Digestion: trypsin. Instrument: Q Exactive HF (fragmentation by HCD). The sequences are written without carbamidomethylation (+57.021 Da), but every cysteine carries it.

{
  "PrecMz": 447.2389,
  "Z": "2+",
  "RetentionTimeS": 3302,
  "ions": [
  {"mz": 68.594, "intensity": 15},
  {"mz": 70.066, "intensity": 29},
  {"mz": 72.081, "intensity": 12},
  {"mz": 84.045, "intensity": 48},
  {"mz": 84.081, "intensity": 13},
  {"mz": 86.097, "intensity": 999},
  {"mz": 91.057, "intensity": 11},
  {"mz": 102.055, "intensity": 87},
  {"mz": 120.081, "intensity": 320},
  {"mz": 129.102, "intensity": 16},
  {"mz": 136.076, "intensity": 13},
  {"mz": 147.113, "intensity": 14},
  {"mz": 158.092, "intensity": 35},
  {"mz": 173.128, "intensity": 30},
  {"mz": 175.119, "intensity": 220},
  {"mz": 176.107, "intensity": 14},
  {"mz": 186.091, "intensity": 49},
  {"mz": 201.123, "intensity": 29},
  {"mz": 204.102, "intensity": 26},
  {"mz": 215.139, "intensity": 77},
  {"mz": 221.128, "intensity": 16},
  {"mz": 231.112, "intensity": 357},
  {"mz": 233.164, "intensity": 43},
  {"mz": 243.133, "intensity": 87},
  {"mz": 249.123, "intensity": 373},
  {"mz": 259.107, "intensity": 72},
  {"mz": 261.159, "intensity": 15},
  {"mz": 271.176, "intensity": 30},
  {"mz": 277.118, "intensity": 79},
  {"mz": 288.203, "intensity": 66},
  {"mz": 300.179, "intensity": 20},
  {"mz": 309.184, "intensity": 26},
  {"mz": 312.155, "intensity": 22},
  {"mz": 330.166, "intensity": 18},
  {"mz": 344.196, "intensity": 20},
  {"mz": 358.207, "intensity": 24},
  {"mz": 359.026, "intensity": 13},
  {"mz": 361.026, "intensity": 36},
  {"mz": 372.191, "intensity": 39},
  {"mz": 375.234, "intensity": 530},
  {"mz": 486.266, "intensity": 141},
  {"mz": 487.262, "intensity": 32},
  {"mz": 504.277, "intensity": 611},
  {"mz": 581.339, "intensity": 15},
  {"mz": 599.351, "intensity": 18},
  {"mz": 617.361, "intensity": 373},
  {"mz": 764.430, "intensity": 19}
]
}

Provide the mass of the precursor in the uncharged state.
The expression (m/z − 1.00728) × 2 evaluates to 892.463 Da.

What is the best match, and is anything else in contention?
{"EFLESIR": "secure, 99%"}

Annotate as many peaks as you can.
175.119 [y1] | 288.203 [y2] | 375.234 [y3] | 504.277 [y4] | 617.361 [y5] | 309.184 [y5++] | 764.430 [y6] | 277.118 [b2] | 158.092 [y1-NH3] | 271.176 [y2-NH3] | 358.207 [y3-NH3] | 486.266 [y4-H2O] | 599.351 [y5-H2O] | 300.179 [y5-H2O++] | 259.107 [b2-H2O] | 372.191 [b3-H2O] | 102.055 [a1] | 249.123 [a2] | 173.128 [internal SI-CO] | 201.123 [internal SI] | 215.139 [internal LE-CO] | 233.164 [internal FL-CO] | 243.133 [internal LE] | 261.159 [internal FL] | 312.155 [internal LES-H2O] | 330.166 [internal LES] | 84.045 [Imm-E-H2O] | 86.097 [Imm-L/I] | 120.081 [Imm-F]

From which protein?
Alpha-2-macroglobulin family N-region (PBR_0909, D8DVA9), residues 1606 to 1612.

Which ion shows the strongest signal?
The peak at m/z 86.097 is assigned to Imm-L/I, which represents the immonium ion of leucine or isoleucine.